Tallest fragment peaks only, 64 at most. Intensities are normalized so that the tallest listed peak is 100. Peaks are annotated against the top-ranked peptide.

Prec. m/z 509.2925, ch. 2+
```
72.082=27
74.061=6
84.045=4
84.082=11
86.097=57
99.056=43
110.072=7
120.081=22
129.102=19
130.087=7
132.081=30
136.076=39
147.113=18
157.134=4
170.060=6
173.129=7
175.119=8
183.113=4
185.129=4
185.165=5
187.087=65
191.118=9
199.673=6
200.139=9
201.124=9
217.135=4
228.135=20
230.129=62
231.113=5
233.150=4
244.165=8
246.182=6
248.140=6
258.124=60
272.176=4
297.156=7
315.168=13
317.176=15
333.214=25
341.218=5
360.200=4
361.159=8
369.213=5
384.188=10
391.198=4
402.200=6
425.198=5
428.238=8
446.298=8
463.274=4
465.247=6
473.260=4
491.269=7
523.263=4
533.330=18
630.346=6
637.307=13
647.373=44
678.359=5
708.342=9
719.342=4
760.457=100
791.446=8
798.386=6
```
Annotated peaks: y7 760.46, a2 230.13, b2 258.12, immonium L/I 86.10, y6 647.37, immonium V 72.08, y3 333.21, int LN 228.14, y1-H2O 129.10, y1 147.11, y5 533.33, int LNS 315.17, immonium K-NH3 84.08, int LN-CO 200.14, int SL 201.12, y4 446.30, int SL-CO 173.13, y1-NH3 130.09, int LNS-H2O 297.16, y2 246.18, y6-NH3 630.35, int NSLS 402.20, int SL-H2O 183.11
Best match: AWLNSLSVK (99%)
Mods: none
Theoretical neutral mass: 1016.5655 Da
Precursor mass error: +4.9 ppm
Backbone bonds with an ion: 7 of 8
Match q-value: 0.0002
Measured neutral mass: 1016.570 Da
Order not shown by the fragments: A1-W2

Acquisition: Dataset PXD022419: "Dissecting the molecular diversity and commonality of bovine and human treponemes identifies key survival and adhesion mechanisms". Digestion was done with trypsin. Data were collected on Q Exactive.